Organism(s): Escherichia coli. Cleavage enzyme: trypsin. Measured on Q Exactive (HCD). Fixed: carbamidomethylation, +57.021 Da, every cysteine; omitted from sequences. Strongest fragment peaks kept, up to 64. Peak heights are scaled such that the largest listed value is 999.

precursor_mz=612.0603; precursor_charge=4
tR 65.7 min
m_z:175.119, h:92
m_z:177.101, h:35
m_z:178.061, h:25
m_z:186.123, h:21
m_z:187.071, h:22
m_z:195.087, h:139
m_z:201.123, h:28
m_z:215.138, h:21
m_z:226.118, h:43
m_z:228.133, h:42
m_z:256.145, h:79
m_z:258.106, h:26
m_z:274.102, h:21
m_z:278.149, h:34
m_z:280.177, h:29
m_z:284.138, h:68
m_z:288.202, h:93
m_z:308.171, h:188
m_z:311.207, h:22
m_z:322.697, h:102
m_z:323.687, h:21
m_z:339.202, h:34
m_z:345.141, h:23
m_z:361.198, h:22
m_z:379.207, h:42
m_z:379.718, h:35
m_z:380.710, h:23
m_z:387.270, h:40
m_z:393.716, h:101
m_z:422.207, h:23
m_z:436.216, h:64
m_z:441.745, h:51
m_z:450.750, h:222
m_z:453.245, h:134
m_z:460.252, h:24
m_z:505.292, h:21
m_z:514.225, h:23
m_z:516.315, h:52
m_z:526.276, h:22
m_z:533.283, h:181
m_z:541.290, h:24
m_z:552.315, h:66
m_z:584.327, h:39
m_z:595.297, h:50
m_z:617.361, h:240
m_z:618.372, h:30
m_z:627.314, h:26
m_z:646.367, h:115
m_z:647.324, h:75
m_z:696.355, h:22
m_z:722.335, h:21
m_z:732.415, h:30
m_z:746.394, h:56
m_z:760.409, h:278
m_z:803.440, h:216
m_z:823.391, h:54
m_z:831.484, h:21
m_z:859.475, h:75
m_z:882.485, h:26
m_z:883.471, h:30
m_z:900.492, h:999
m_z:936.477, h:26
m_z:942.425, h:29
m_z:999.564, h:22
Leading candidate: unknown
Measured neutral mass: 2444.212 Da